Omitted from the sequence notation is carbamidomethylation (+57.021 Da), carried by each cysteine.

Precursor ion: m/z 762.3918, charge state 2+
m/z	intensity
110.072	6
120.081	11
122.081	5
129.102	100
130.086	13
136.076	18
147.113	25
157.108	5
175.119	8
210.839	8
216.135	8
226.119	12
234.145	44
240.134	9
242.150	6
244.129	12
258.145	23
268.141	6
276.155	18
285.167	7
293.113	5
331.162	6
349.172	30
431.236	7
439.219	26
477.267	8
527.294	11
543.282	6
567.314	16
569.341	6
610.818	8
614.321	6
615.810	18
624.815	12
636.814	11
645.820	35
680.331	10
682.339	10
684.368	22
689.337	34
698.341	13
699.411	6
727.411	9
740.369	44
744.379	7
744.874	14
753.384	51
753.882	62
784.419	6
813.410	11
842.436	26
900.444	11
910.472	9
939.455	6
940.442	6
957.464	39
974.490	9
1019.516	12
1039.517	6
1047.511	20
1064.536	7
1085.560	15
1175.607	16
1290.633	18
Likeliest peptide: RLVAEDESFKDSK (99%)
Calculated mass: 1522.7627 Da
Mass error: +4.1 ppm
Matched intensity: 55%
Backbone bonds with an ion: 8 of 12
Interpreted peaks: 129.102 [y1-H2O], 753.882 [prec-NH3^2], 753.384 [prec-H2O^2], 234.145 [y2], 645.820 [b11^2], 689.337 [b12^2], 349.172 [y3], 147.113 [y1], 684.368 [b6], 1047.511 [b9], 1290.633 [b11], 1175.607 [b10], 130.086 [y1-NH3], 244.129 [internal-KD], 1019.516 [a9], 900.444 [b8], 813.410 [b7], 120.081 [F immonium], 636.814 [b11-H2O^2], 680.331 [b12-H2O^2], 477.267 [y4], 216.135 [y2-H2O], 569.341 [b5], 331.162 [y3-H2O]
Probably co-isolated: QRLESIDDKYEK/2 at m/z 762.39, with 276.155 [y2], 285.167 [b2], 439.219 [y3], 527.294 [b4], 567.314 [y4], 682.339 [y5], 727.411 [b6], 842.436 [b7], 957.464 [b8], 1085.560 [b9]

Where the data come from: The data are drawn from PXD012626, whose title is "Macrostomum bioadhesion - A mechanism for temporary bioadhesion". The sample originates from Macrostomum lignano. Digestion protease: trypsin. Mass spectrometer: Q Exactive. Fragmentation method: HCD.